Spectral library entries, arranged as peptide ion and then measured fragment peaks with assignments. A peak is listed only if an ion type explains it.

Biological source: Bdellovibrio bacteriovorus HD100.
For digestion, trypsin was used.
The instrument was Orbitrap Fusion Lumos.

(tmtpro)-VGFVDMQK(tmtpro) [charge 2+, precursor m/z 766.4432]
451.3193 / 100.0 "y1"
579.3783 / 52.1 "y2"
822.4678 / 45.9 "b5"
404.2827 / 41.8 "b1"
305.2141 / 34.6 "whole tag"
1128.6050 / 31.3 "y7"
710.4178 / 29.2 "y3"
562.3497 / 29.0 "y2-NH3"
376.2882 / 20.8 "a1"
608.3727 / 19.9 "b3"
707.4426 / 18.1 "b4"
825.4496 / 18.0 "y4"
461.3044 / 16.7 "b2"
1081.5598 / 14.7 "b7"
953.5074 / 9.4 "b6"
561.3639 / 8.9 "y2-H2O"
924.5156 / 6.7 "y5"
Assignment confidence: 99%

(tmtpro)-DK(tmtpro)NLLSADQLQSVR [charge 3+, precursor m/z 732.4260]
730.4203 / 100.0 "y6"
1003.5146 / 82.4 "y9"
420.2417 / 70.5 "b1"
596.8812 / 57.5 "b5++"
540.3356 / 56.6 "b4++"
1116.5909 / 46.8 "y10"
797.4512 / 46.8 "b9++"
305.2129 / 30.8 "whole tag"
483.7949 / 30.6 "b3++"
853.9966 / 23.4 "b10++"
916.4835 / 23.0 "y8"
726.7488 / 20.1 "prec-NH3+++"
Assignment confidence: 99%

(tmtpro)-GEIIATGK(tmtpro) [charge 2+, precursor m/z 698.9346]
717.4477 / 100.0 "b4"
604.3632 / 98.8 "b3"
680.4272 / 94.9 "y4"
491.2793 / 82.0 "b2"
788.4844 / 73.3 "b5"
609.3896 / 66.2 "y3"
508.3423 / 52.3 "y2"
793.5106 / 49.4 "y5"
889.5323 / 32.5 "b6"
451.3201 / 28.6 "y1"
576.3693 / 23.4 "a3"
906.5943 / 22.1 "y6"
305.2147 / 19.7 "whole tag"
362.2367 / 16.9 "b1"
463.2851 / 13.8 "a2"
689.4545 / 12.5 "a4"
689.9340 / 11.5 "prec-H2O++"
946.5566 / 9.8 "b7"
1035.6442 / 7.8 "y7"
871.5246 / 7.6 "b6-H2O"
928.5400 / 5.1 "b7-H2O"
760.4921 / 3.9 "a5"
861.5357 / 3.2 "a6"
775.5038 / 2.8 "y5-H2O"
Assignment confidence: 99%